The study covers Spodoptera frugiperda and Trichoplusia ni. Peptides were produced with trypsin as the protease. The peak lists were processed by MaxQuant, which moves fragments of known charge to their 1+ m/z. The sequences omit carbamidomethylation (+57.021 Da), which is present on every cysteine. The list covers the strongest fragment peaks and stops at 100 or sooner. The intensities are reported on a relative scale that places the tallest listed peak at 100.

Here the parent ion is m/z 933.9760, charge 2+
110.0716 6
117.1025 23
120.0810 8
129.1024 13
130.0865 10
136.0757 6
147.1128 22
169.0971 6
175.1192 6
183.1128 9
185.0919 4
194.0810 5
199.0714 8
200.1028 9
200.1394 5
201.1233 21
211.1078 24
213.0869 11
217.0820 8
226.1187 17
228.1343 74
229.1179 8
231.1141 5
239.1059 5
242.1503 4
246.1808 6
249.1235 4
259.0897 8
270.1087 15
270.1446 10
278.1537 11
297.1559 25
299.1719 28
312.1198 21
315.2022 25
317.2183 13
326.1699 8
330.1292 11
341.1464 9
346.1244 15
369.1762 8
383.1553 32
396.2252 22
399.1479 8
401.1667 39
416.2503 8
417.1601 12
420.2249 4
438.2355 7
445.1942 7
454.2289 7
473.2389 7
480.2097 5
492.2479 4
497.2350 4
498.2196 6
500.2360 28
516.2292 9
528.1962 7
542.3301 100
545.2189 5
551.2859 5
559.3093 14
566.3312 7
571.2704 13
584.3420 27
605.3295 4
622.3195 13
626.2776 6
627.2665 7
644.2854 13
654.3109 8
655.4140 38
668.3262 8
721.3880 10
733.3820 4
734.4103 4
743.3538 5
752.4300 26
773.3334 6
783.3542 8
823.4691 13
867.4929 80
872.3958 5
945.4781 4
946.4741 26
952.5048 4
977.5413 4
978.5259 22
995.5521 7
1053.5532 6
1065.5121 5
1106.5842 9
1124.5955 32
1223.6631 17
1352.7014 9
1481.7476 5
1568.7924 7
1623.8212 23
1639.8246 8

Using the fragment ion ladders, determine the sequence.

Converting the precursor at m/z 933.9760 (2+) to neutral mass gives 1865.937 Da.

y ions in order from the C-terminus, measured from water plus a proton (19.018):
y1 147.1128: +128.0950 = K
y2 246.1808: +99.0680 = V
y3 317.2183: +71.0375 = A
y5 542.3301: +225.1118 = a mass that would fit P + Q
y6 655.4140: +113.0839 = L/I
y8 867.4929: +212.0789 = a mass that would fit D + P
y9 995.5521: +128.0592 = Q
y10 1124.5955: +129.0434 = E
y11 1223.6631: +99.0676 = V
y12 1352.7014: +129.0383 = E
y13 1481.7476: +129.0462 = E
y14 1568.7924: +87.0448 = S
y15 1639.8246: +71.0322 = A
From the last y ion to the whole peptide (MH+): 227.12 = a mass that would fit A + R, or L/I + N, or Q + V

b ions read from the N-terminal end; the starting point is a proton (1.007):
b2 228.1343: +227.1270 = a mass that would fit A + R, or L/I + N, or Q + V
b3 299.1719: +71.0376 = A
b(n) 644.2854: +345.1135 = a gap that this step does not resolve
b(n) 743.3538: +99.0684 = V
b(n) 872.3958: +129.0420 = E

These singly charged ions give only part of the sequence: <gap 227.1270>ASEEVEQ<gap 212.0789>L<gap 225.1118>AVK. Leu and Ile weigh the same, so both are written L.

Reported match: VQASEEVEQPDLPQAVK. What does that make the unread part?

227.1270: VQ, 227.127 by calculation
212.0789: PD, 212.080 by calculation
225.1118: PQ, 225.111 by calculation
Peptide mass: 1865.937 Da (calculated).

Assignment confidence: firm, 99%
Fragment matches:
129.1024: y1-H2O
130.0865: y1-NH3
147.1128: y1
185.0919: internal-PD-CO
199.0714: internal-SE-H2O
200.1028: internal-QA
200.1394: a2
201.1233: internal-EV-CO
211.1078: b2-NH3
213.0869: internal-PD
217.0820: internal-SE
226.1187: internal-QP
228.1343: b2
229.1179: internal-EV
246.1808: y2
297.1559: internal-PQA
299.1719: b3
317.2183: y3
326.1699: internal-PDL
341.1464: internal-QPD
346.1244: internal-SEE
369.1762: b4-NH3
396.2252: internal-PQAV
417.1601: internal-ASEE
445.1942: internal-SEEV
454.2289: internal-VEQP
497.2350: b5-H2O
498.2196: b5-NH3
542.3301: y5
551.2859: internal-PDLPQ
622.3195: internal-PDLPQA
626.2776: b6-H2O
627.2665: b6-NH3
644.2854: b6
655.4140: y6
743.3538: b7
752.4300: y7-H2O
867.4929: y8
872.3958: b8
977.5413: y9-H2O
978.5259: y9-NH3
995.5521: y9
1106.5842: y10-H2O
1124.5955: y10
1223.6631: y11
1352.7014: y12
1481.7476: y13
1568.7924: y14
1639.8246: y15